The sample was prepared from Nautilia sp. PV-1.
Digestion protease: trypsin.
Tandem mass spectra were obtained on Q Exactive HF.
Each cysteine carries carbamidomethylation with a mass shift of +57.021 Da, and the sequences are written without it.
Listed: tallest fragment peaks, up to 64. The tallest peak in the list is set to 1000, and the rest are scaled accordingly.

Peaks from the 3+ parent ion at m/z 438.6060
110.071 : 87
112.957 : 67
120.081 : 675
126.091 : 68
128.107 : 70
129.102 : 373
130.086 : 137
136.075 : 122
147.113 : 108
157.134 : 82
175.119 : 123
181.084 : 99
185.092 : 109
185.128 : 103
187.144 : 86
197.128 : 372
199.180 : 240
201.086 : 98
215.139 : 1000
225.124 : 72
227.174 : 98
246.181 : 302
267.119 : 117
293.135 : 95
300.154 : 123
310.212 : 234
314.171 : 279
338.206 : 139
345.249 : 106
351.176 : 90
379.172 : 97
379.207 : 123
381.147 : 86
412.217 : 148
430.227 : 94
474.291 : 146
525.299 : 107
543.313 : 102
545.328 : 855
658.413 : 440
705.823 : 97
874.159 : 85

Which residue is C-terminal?
Lysine, symbol K.

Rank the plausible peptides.
IITTGGIIAEVVK 0.99

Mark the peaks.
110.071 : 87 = none
112.957 : 67 = none
120.081 : 675 = none
126.091 : 68 = none
128.107 : 70 = none
129.102 : 373 = y1-H2O
130.086 : 137 = y1-NH3
136.075 : 122 = none
147.113 : 108 = y1
157.134 : 82 = none
175.119 : 123 = none
181.084 : 99 = none
185.092 : 109 = none
185.128 : 103 = none
187.144 : 86 = none
197.128 : 372 = none
199.180 : 240 = a2
201.086 : 98 = none
215.139 : 1000 = none
225.124 : 72 = none
227.174 : 98 = b2
246.181 : 302 = y2
267.119 : 117 = none
293.135 : 95 = none
300.154 : 123 = internal AEV
310.212 : 234 = b3-H2O
314.171 : 279 = internal IAE
338.206 : 139 = none
345.249 : 106 = y3
351.176 : 90 = none
379.172 : 97 = none
379.207 : 123 = none
381.147 : 86 = none
412.217 : 148 = none
430.227 : 94 = none
474.291 : 146 = y4
525.299 : 107 = b6-H2O
543.313 : 102 = b6
545.328 : 855 = y5
658.413 : 440 = y6
705.823 : 97 = none
874.159 : 85 = none

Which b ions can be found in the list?
b2 and b6.